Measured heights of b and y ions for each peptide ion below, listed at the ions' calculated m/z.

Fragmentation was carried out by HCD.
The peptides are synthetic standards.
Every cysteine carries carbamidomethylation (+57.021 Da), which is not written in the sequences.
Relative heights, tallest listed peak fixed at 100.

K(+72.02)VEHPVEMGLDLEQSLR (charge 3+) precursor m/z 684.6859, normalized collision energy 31
175.119 16 y1
283.650 1 b4^2+
300.192 2 b2
316.672 1 y5^2+
375.235 6 y3
381.711 3 b6^2+
429.234 1 b3
446.232 8 b7^2+
487.269 100 y8^2+
503.294 17 y4
511.752 4 b8^2+
540.263 6 b9^2+
566.293 7 b4
632.336 21 y5
654.319 1 b11^2+
663.346 3 b5
745.420 12 y6
762.414 7 b6
839.411 1 b14^2+
860.447 18 y7
891.457 13 b7
973.531 6 y8
1022.498 4 b8
1030.553 4 y9
1079.519 10 b9
1161.593 1 y10
1192.603 1 b10
1307.630 5 b11
1486.757 1 y13

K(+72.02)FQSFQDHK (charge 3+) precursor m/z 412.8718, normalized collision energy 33
142.589 4 y2^2+
147.113 27 y1
264.132 1 y4^2+
284.172 100 y2
337.666 4 y5^2+
348.192 86 b2
381.182 17 y6^2+
399.199 38 y3
445.212 2 y7^2+
476.250 56 b3
518.746 3 y8^2+
527.257 28 y4
563.282 20 b4
674.326 19 y5
710.351 30 b5
761.358 34 y6

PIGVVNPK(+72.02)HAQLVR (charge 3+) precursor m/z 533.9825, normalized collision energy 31
175.119 49 y1
211.144 54 b2
268.166 21 b3
274.187 7 y2
362.217 19 y6^2+
367.234 11 b4
387.271 6 y3
439.261 3 b8^2+
466.302 8 b5
507.790 2 b9^2+
510.801 100 y8^2+
515.330 44 y4
567.823 42 y9^2+
580.345 15 b6
586.367 36 y5
607.338 7 b11^2+
617.357 17 y10^2+
663.880 2 b12^2+
666.891 2 y11^2+
677.398 1 b7
695.402 100 y12^2+
723.426 73 y6
751.944 37 y13^2+
923.542 7 y7
1020.595 65 y8
1134.638 21 y9
1233.706 7 y10

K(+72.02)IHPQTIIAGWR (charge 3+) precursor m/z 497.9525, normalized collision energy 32
175.119 85 y1
245.132 2 y4^2+
301.674 3 y5^2+
314.207 5 b2
338.692 4 b5^2+
358.216 1 y6^2+
361.198 4 y2
389.216 7 b6^2+
418.220 21 y3
451.266 100 b3
489.257 53 y4
521.296 7 y9^2+
602.341 48 y5
659.369 1 b11^2+
676.378 9 b5
715.425 5 y6
777.425 21 b6
816.473 6 y7
890.509 14 b7
1003.594 1 b8
1041.584 1 y9

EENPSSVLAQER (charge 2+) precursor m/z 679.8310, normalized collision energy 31
175.119 82 y1
259.092 37 b2
304.162 23 y2
358.208 6 y6^2+
373.135 12 b3
432.220 23 y3
445.241 5 y8^2+
493.767 37 y9^2+
503.257 45 y4
550.788 7 y10^2+
615.310 5 y11^2+
616.341 59 y5
715.410 27 y6
802.442 39 y7
856.405 4 b8
889.474 43 y8
986.527 100 y9
1100.569 8 y10
1184.543 1 b11

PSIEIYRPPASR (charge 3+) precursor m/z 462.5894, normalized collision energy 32
175.119 10 y1
185.092 16 b2
262.151 1 y2
264.150 1 y5^2+
298.176 3 b3
333.188 4 y3
342.201 1 y6^2+
423.733 1 y7^2+
427.219 3 b4
430.237 4 b7^2+
430.241 4 y4
480.275 8 y8^2+
527.290 11 b9^2+
527.294 11 y5
544.796 20 y9^2+
601.338 35 y10^2+
606.325 1 b11^2+
644.854 100 y11^2+
703.366 1 b6
846.458 1 y7
859.467 1 b7
1088.585 1 y9